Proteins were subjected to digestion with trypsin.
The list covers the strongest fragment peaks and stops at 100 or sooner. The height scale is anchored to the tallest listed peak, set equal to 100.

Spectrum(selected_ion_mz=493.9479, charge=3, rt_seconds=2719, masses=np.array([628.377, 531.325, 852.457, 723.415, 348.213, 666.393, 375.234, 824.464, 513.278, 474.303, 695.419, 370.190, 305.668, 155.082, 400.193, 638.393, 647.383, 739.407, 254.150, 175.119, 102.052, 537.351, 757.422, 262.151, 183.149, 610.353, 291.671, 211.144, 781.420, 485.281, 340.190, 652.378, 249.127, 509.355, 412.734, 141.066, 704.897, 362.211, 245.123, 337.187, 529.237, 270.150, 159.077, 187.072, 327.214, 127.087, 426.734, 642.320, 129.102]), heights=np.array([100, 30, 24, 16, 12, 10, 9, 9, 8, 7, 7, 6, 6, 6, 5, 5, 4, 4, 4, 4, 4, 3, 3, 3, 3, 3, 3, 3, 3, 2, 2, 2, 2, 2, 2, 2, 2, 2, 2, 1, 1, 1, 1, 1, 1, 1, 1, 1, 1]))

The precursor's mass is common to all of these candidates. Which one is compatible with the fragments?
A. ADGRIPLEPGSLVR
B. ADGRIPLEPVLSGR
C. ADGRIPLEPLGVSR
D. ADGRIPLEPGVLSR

D fits best. Matched b and y ions by option: 15 for A, 14 for B, 15 for C and 17 for D.

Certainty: 99%
What each peak is: 127.087 [internal PG-CO], 155.082 [internal PG], 159.077 [a2], 175.119 [y1], 183.149 [internal IP-CO], 187.072 [b2], 211.144 [internal IP], 245.123 [y2-NH3], 254.150 [internal PGV], 262.151 [y2], 305.668 [b6++], 327.214 [internal GRI], 362.211 [b7++], 375.234 [y3], 400.193 [b4], 426.734 [b8++], 474.303 [y4], 485.281 [a5], 513.278 [b5], 531.325 [y5], 628.377 [y6], 647.383 [y12++], 695.419 [a7], 704.897 [y13++], 723.415 [b7], 739.407 [y7-H2O], 757.422 [y7], 824.464 [a8], 852.457 [b8]